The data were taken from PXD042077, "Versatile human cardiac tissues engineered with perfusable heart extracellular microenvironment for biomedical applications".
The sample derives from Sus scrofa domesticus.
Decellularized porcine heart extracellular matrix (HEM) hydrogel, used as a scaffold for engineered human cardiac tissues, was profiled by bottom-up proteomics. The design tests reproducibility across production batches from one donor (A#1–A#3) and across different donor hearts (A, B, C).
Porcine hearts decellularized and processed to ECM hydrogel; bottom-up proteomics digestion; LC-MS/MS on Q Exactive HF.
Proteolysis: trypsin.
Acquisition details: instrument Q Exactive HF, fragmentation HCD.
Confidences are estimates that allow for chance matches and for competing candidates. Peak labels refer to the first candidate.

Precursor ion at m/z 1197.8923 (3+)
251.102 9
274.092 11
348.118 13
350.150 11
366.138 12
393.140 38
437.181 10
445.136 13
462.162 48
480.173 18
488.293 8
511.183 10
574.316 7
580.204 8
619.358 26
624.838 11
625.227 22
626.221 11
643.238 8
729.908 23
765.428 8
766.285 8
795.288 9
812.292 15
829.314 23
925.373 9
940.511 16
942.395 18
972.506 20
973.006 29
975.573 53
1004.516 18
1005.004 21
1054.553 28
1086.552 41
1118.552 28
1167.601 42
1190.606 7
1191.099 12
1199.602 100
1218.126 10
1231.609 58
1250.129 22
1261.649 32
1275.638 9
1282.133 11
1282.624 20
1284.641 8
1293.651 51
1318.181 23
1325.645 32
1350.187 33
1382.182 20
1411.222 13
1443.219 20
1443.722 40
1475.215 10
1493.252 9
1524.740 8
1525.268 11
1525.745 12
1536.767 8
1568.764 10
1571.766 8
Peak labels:
  619.358 y5+
  975.573 y8+
  488.293 y8++
  574.316 y10++
  624.838 y11++
  729.908 y13++
  765.428 y14++
  1004.516 y18++
  1118.552 y20++
  1231.609 y22++
  1282.133 y23++
  1325.645 y24++
  1382.182 y25++
  1475.215 y26++
  393.140 b3+
  480.173 b4+
  643.238 b5+
  829.314 b6+
  942.395 b7+
  972.506 y18-CH4SO++
  1086.552 y20-CH4SO++
  1199.602 y22-CH4SO++
  1250.129 y23-CH4SO++
  1350.187 y25-CH4SO++
  1443.219 y26-CH4SO++
  462.162 b4-H2O+
  625.227 b5-H2O+
  812.292 b6-NH3+
  925.373 b7-NH3+
  251.102 internal YS
  350.150 internal YW
  437.181 internal SYW
  973.006 y18-CH4SO++ isotope
  1282.624 y23++ isotope
  1443.722 y26-CH4SO++ isotope
Best candidate: NDYSYWLSTPEPMPM[Oxidation]SM[Oxidation]APITGDSIRPFISR [80%]; NDYSYWLSTPEPM[Oxidation]PMSM[Oxidation]APITGDSIRPFISR [10%]; NDYSYWLSTPEPM[Oxidation]PM[Oxidation]SMAPITGDSIRPFISR [10%]
Localization is not certain.